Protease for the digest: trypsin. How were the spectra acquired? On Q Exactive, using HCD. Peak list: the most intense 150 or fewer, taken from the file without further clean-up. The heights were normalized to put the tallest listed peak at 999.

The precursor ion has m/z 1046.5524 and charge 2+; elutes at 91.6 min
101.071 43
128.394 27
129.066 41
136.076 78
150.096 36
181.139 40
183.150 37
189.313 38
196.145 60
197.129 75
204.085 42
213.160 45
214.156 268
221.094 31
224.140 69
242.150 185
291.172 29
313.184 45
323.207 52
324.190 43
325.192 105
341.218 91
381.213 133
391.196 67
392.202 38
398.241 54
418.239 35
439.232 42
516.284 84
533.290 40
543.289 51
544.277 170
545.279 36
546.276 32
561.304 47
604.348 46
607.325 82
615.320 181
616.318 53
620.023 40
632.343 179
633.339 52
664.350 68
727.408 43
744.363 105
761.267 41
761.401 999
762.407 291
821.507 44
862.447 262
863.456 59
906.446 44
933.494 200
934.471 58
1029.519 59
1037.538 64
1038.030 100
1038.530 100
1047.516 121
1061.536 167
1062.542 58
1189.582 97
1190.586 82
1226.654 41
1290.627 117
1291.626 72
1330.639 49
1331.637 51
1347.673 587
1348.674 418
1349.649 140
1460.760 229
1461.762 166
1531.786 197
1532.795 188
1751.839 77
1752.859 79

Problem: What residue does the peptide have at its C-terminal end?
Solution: It is arginine (R).

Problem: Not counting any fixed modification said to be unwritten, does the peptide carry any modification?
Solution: Yes, list a heavy SILAC label on R21.

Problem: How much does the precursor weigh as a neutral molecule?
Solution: Evaluating 2 × (m/z − 1.00728) gives 2091.090 Da.

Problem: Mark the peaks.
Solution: a1 = 101.071, immonium Y = 136.076, y1 = 181.139, int IV = 213.160, a2 = 214.156, int GY = 221.094, b2-H2O = 224.140, b2 = 242.150, b3-H2O = 323.207, b3-NH3 = 324.190, y3 = 325.192, b3 = 341.218, b4-NH3 = 381.213, int VGYA = 391.196, int VGYA 13C = 392.202, b4 = 398.241, y4 = 439.232, b5-H2O = 543.289, b5-NH3 = 544.277, b5-NH3 13C = 545.279, b5 = 561.304, a6 = 604.348, y6 = 607.325, b6-NH3 = 615.320, b6-NH3 13C = 616.318, b6 = 632.343, y7 = 664.350, b7-H2O = 727.408, y8-NH3 = 744.363, y8 = 761.401, y8 13C = 762.407, y9 = 862.447, y9 13C = 863.456, y10 = 933.494, precursor-H2O++ = 1037.538, precursor-NH3++ = 1038.030, precursor-NH3++ 13C = 1038.530, y11 = 1061.536, y11 13C = 1062.542, y14-NH3 = 1330.639, y14-NH3 13C = 1331.637, y14 = 1347.673, y14 13C = 1348.674, y15 = 1460.760, y15 13C = 1461.762, y16 = 1531.786, y16 13C = 1532.795

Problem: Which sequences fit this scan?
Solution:
- QIVGYAIGTQQATPGPANSGR[+6.0201]	99%

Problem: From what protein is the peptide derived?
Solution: Cell adhesion molecule CEACAM1 (CEACAM1, P13688), residues 78 to 98.

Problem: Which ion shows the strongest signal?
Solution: The peak at m/z 761.401 belongs to y8, i.e. the last 8 residues (PGPANSGR), charge 1+.

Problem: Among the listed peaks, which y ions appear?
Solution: y1, y3, y4, y6, y7, y8, y9, y10, y11, y14, y15 and y16.